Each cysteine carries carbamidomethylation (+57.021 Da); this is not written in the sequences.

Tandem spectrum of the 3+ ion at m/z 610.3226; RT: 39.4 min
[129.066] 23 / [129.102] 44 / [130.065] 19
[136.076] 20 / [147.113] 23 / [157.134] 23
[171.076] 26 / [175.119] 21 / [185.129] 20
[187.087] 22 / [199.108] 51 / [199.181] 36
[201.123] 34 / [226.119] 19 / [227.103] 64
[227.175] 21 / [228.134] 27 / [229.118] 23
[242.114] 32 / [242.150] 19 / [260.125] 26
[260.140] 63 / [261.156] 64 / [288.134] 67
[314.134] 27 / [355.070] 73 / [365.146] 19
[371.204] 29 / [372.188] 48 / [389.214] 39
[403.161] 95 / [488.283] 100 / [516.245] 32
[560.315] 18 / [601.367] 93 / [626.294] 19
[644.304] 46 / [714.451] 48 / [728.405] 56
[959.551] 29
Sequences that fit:
- TWDLQPESSAIIVQNK: 0.99
Modified residues: none
Molecular formula: C81H129N21O27
Calculated monoisotopic mass: 1827.9367 Da
Bond coverage: 11 of 15
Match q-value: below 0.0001
Protein: Exported protein (VSAL_I0430, B6ELQ2)
Location: 140-155
Identified fragments:
- 129.10: y1-H2O
- 147.11: y1
- 157.13: int(AI-CO)
- 185.13: int(AI)
- 199.11: int(PE-CO)
- 199.18: int(II-CO)
- 201.12: int(DL-CO)
- 226.12: int(QP)
- 227.10: int(PE)
- 227.18: int(II)
- 228.13: int(VQ)
- 229.12: int(DL)
- 242.15: int(LQ)
- 260.14: a2
- 261.16: y2
- 288.13: b2
- 314.13: int(PES)
- 371.20: y3-H2O
- 372.19: y3-NH3
- 389.21: y3
- 403.16: b3
- 488.28: y4
- 516.25: b4
- 601.37: y5
- 626.29: b5-H2O
- 644.30: b5
- 714.45: y6
- 959.55: y9

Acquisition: The sample was prepared from Aliivibrio salmonicida LFI1238. Experimental condition: strain: LFI1238; medium: minimal medium with 1% beta-chitin as sole carbon source; time: mid-exponential phase. Digestion of the proteins employed trypsin. Instrument used: Q Exactive. Fragmentation used: HCD.